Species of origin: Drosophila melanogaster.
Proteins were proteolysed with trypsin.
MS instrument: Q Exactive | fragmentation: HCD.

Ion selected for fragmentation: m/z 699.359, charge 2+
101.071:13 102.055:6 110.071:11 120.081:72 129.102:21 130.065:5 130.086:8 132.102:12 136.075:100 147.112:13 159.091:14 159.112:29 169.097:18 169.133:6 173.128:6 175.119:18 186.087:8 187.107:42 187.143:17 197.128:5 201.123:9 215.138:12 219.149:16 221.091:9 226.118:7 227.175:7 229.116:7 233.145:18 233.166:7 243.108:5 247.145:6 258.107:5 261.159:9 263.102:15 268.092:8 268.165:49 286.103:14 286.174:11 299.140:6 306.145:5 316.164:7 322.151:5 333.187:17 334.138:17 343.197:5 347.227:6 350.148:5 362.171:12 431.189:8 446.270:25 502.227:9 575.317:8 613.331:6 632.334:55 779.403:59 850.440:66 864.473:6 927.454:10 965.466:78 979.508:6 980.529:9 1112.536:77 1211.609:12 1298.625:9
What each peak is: 175.119: y1 | 333.187: y3 | 446.270: y4 | 575.317: y5 | 632.334: y6 | 779.403: y7 | 850.440: y8 | 965.466: y9 | 1112.536: y10 | 1211.609: y11 | 1298.625: y12 | 187.107: b2 | 286.174: b3 | 316.164: y3-NH3 | 169.097: b2-H2O | 268.165: b3-H2O | 159.112: a2 | 219.149: internal-VF-CO | 247.145: internal-VF | 263.102: internal-FD | 334.138: internal-FDA | 362.171: internal-VFD | 102.055: imm. E | 120.081: imm. F
Shortlist:
1. VSVFDAFGEIGTR, firm, 99%
PTMs: none | Theoretical neutral mass: 1396.6987 Da | Taxon: Drosophila melanogaster | Cleavage: one end was not made by the enzyme | Stretches of unproven order: G11-T12